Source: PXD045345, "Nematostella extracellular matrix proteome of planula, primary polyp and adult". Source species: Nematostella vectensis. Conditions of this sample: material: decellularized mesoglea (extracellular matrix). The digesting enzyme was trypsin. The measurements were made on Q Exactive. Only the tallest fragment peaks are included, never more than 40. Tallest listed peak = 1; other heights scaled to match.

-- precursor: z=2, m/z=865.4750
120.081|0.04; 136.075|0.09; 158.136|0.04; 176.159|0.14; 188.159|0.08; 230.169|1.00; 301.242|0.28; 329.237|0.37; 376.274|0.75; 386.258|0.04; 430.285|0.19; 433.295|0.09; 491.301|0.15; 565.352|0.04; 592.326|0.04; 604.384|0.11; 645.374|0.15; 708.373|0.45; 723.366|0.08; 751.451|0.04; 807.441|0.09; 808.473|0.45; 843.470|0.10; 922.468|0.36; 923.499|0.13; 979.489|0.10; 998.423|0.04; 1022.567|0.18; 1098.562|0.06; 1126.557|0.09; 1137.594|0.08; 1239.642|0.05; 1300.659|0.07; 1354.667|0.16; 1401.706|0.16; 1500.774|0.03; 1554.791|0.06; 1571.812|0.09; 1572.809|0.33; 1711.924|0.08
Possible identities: {"(+229.16)-VTYDVDGFLDK(+229.16)": 0.99}
Modifications: a TMT 6/10/11-plex tag on the N-terminus and a TMT 6/10/11-plex tag on K11
Chemical formula: C74[13C]8H126N14[15N]2O24
Calculated mass: 1728.9340 Da
Backbone bonds with an ion: 10 of 10
From protein: Uncharacterized protein (NEMVEDRAFT_v1g177548, A7RGF6)
Location: 524-534
Organism: Nematostella vectensis
Measured neutral mass: 1728.935 Da
Assigned peaks:
F immonium	120.081
Y immonium	136.075
tag ion	230.169
a1	301.242
b1	329.237
y1	376.274
b2	430.285
y2	491.301
a3	565.352
y3	604.384
b4	708.373
y4	751.451
b5	807.441
y5	808.473
b6	922.468
y6	923.499
b7	979.489
y7	1022.567
a8	1098.562
b8	1126.557
y8	1137.594
b9	1239.642
y9	1300.659
b10	1354.667
y10	1401.706